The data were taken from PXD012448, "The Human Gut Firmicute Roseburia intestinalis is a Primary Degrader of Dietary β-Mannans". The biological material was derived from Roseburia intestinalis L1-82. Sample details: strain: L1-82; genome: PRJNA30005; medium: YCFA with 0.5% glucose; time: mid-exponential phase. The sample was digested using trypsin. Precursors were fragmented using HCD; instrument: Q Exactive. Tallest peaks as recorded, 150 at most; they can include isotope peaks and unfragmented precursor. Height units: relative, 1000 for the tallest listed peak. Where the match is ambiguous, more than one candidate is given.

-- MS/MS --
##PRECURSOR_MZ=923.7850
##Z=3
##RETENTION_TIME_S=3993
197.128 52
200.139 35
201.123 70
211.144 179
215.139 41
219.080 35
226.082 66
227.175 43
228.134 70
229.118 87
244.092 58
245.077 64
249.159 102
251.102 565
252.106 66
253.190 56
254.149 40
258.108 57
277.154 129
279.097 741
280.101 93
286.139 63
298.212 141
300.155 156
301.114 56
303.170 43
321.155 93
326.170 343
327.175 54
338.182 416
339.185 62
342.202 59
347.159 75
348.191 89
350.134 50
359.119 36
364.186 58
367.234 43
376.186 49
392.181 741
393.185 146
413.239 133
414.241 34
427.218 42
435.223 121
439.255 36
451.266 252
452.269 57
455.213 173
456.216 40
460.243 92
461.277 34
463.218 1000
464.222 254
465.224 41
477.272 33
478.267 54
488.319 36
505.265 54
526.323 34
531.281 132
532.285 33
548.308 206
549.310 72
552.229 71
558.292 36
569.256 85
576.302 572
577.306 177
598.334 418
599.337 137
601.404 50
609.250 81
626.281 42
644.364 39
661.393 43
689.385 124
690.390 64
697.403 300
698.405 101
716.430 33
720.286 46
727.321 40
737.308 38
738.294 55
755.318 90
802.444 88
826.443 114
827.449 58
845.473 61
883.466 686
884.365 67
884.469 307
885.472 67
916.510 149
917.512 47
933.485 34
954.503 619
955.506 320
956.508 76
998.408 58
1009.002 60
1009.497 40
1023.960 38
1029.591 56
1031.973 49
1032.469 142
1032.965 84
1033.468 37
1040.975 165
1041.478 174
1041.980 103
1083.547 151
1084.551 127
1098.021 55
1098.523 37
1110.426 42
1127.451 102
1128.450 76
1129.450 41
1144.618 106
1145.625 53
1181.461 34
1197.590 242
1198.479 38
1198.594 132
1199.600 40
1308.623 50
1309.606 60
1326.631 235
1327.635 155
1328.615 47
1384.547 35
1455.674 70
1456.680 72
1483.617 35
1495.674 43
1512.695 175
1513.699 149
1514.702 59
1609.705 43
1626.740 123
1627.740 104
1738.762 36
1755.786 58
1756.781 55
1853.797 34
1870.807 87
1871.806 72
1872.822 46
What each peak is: 338.18 (y2) | 451.27 (y3) | 598.33 (y4) | 697.40 (y5) | 826.44 (y6) | 883.47 (y7) | 954.50 (y8) | 1083.55 (y9) | 1197.59 (y10) | 1326.63 (y11) | 1455.67 (y12) | 1512.70 (y13) | 1626.74 (y14) | 1755.79 (y15) | 1870.81 (y16) | 1040.98 (y18^2) | 279.10 (b2) | 392.18 (b3) | 463.22 (b4) | 576.30 (b5) | 689.39 (b6) | 321.16 (y2-NH3) | 1308.62 (y11-H2O) | 1309.61 (y11-NH3) | 1495.67 (y13-NH3) | 1609.71 (y14-NH3) | 1738.76 (y15-NH3) | 1853.80 (y16-NH3) | 1031.97 (y18-H2O^2) | 1032.47 (y18-NH3^2) | 558.29 (b5-H2O) | 251.10 (a2) | 364.19 (a3) | 435.22 (a4) | 548.31 (a5) | 661.39 (a6) | 201.12 (internal-LD-CO) | 211.14 (internal-LP) | 226.08 (internal-EN-H2O) | 227.18 (internal-LL) | 229.12 (internal-LD) | 244.09 (internal-EN) | 245.08 (internal-DE) | 249.16 (internal-YI-CO) | 258.11 (internal-EAG) | 277.15 (internal-YI) | 286.14 (internal-GEV) | 298.21 (internal-IAL) | 301.11 (internal-ENG) | 326.17 (internal-PLD) | 348.19 (internal-YIA) | 359.12 (internal-DEN) | 376.19 (internal-EVF) | 439.26 (internal-LPLD) | 455.21 (internal-PLDE) | 461.28 (internal-YIAL) | 569.26 (internal-PLDEN) | 626.28 (internal-PLDENG) | 252.11 (a2 M+1) | 280.10 (b2 M+1) | 327.18 (internal-PLD M+1) | 339.19 (y2 M+1) | 393.19 (b3 M+1) | 452.27 (y3 M+1) | 456.22 (internal-PLDE M+1) | 464.22 (b4 M+1) | 465.22 (b4 M+2) | 549.31 (a5 M+1) | 577.31 (b5 M+1) | 599.34 (y4 M+1) | 690.39 (b6 M+1) | 698.41 (y5 M+1) | 827.45 (y6 M+1) | 884.47 (y7 M+1) | 885.47 (y7 M+2) | 955.51 (y8 M+1) | 956.51 (y8 M+2) | 1032.97 (y18-NH3^2 M+1) | 1033.47 (y18-NH3^2 M+2) | 1041.48 (y18^2 M+1) | 1041.98 (y18^2 M+2) | 1084.55 (y9 M+1) | 1198.59 (y10 M+1) | 1199.60 (y10 M+2) | 1327.64 (y11 M+1) | 1456.68 (y12 M+1) | 1513.70 (y13 M+1) | 1514.70 (y13 M+2) | 1627.74 (y14 M+1) | 1756.78 (y15 M+1) | 1871.81 (y16 M+1) | 1872.82 (y16 M+2)
Candidate: DYIALLPLDENGEENEAGEVFIYR [0.99]
PTMs: none | Theoretical neutral mass: 2768.3181 Da | Precursor mass error: +5.4 ppm | Intensity explained: 81% | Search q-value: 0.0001